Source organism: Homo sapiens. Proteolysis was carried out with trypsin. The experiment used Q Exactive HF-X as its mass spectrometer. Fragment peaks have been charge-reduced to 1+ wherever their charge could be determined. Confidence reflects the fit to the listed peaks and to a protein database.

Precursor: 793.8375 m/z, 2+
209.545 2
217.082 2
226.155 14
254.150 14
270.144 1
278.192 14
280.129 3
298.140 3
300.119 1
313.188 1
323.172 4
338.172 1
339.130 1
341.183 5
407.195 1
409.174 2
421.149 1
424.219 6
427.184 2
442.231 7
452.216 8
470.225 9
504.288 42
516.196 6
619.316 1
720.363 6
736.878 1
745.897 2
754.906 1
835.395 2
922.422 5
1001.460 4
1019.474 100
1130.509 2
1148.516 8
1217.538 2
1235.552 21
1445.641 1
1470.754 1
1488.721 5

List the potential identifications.
AS[+79.9663]ISEPSDTDPEPR[+6.0201]
Estimated confidence: high

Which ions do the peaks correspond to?
278.192 = y_2; 504.288 = y_4; 619.316 = y_5; 720.363 = y_6; 835.395 = y_7; 922.422 = y_8; 1019.474 = y_9; 1148.516 = y_10; 1235.552 = y_11; 1001.460 = y_9-H2O; 1130.509 = y_10-H2O; 1217.538 = y_11-H2O; 254.150 = b_3-H3PO4; 341.183 = b_4-H3PO4; 421.149 = b_4-H2O; 470.225 = b_5-H3PO4; 217.082 = int(SE); 300.119 = int(PSD); 516.196 = int(PSDTD)

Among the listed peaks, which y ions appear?
y2, y4, y5, y6, y7, y8, y9, y10 and y11.

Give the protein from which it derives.
Serine/threonine-protein kinase 11-interacting protein (STK11IP, Q8N1F8), residues 386 to 399.

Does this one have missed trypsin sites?
Missed sites: 0.